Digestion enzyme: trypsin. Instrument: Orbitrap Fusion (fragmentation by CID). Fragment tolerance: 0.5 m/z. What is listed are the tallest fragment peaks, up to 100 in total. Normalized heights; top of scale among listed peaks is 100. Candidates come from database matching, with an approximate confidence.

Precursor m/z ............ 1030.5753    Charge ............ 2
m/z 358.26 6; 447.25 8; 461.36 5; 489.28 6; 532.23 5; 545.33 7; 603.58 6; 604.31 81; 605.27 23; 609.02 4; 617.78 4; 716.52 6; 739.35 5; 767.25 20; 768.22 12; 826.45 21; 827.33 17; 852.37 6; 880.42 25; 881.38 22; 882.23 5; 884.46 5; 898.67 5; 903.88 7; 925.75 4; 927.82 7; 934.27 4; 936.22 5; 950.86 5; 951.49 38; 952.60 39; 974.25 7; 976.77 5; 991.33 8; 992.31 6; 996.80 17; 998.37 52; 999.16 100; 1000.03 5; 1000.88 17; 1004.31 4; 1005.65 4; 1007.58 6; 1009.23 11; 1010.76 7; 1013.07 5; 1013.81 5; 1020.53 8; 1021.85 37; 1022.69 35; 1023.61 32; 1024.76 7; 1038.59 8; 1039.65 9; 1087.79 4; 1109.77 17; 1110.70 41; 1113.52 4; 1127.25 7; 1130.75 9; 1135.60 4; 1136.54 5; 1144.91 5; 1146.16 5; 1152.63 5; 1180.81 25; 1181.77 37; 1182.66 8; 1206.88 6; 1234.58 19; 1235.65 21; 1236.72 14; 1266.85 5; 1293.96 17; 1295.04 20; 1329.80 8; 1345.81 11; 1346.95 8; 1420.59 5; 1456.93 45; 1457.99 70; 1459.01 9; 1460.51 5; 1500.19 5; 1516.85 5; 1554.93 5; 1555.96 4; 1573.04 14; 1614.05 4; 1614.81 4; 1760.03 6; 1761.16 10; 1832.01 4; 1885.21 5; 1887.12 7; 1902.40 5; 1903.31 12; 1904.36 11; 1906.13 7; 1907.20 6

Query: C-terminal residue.
The residue is arginine (R).

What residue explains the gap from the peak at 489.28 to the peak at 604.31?
The step is 115.03; aspartate (D) has residue mass 115.03 and matches it.

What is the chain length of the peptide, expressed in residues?
It has 18 residues.

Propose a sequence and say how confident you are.
(tmt)-AGMDYLASPVPALSLGLR
Estimated confidence: 99%

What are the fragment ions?
604.31 b4, 1456.93 y14, 951.49 b7, 1021.85 precursor-H2O++, 1022.69 y10, 880.42 b6, 1180.81 y12, 605.27 b4 13C, 826.45 y8, 767.25 b5, 1234.58 b10, 1293.96 y13, 1109.77 y11, 768.22 b5 13C, 1038.59 b8, 1020.53 b8-H2O, 545.33 y5, 489.28 b3, 1760.03 y17, 358.26 b2, 1554.93 y15-NH3, 461.36 a3, 739.35 a5, 1005.65 y10-NH3, 925.75 y9, 1555.96 y15-NH3 13C, 1135.60 b9

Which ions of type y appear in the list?
y5, y8, y9, y10, y11, y12, y13, y14 and y17.

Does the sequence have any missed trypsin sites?
None present.

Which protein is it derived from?
Tenascin (PAPYR_951, A0ABQ8UT77), residues 1866 to 1883.

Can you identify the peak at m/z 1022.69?
The signal at m/z 1022.69 is annotated y10: the last 10 residues (PVPALSLGLR), charge 1+.